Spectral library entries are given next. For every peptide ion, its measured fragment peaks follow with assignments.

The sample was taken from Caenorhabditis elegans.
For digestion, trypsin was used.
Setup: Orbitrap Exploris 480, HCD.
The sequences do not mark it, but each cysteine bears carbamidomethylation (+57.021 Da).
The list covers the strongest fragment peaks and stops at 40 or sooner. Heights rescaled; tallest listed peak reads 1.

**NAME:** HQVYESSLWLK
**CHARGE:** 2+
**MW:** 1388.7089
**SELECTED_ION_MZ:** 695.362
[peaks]
129.102 0.276 <y1-H2O>, 130.064 0.121, 130.086 0.237 <y1-NH3>, 136.074 0.118 <Y immonium>,
136.468 0.088, 147.112 0.498 <y1>, 155.092 0.611, 159.091 0.819 <W immonium>,
200.139 0.162, 205.092 0.091, 246.126 0.147, 249.097 0.416 <b2-NH3>,
260.195 0.372 <y2>, 266.124 1.000 <b2>, 307.140 0.105, 330.157 0.096,
345.121 0.107, 347.182 0.178 <b3-H2O>, 365.190 0.335 <b3>, 373.116 0.110,
446.273 0.317 <y3>, 622.264 0.124, 645.817 0.193, 677.840 0.208,
678.339 0.224, 733.423 0.181 <y6>, 917.492 0.142, 926.436 0.273 <b8-H2O>,
944.444 0.456 <b8>, 1025.524 0.492 <y8>, 1124.591 0.583 <y9>, 1130.529 0.268 <b9>,
1252.651 0.191 <y10>
$$$$
Chance of being right: 0.99

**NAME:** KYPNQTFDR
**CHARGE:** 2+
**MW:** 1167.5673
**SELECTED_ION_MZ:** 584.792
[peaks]
129.102 0.952, 130.086 0.078, 136.075 0.216 <Y immonium>, 141.065 0.092,
147.076 0.082, 147.112 0.132, 159.075 0.098, 175.118 0.205 <y1>,
183.112 0.428, 201.123 0.238, 203.101 0.178, 211.107 0.086,
212.104 0.069, 227.064 0.099, 231.096 0.215, 245.076 0.120,
247.143 0.123, 292.165 0.100 <b2>, 374.117 0.081, 430.698 0.066 <y7-NH3++>,
439.209 0.284 <y7++>, 510.253 0.085, 539.315 0.123, 575.244 0.073,
576.269 0.184 <parent-NH3++>, 675.339 0.141, 697.310 0.071, 719.345 0.131,
720.337 0.138, 776.386 0.197, 780.364 0.123 <y6>, 812.445 0.095,
833.406 0.105, 848.393 0.104, 877.413 1.000 <y7>, 921.420 0.082,
939.452 0.282, 948.453 0.082, 993.455 0.069, 1040.481 0.153 <y8>
$$$$
Chance of being right: 0.98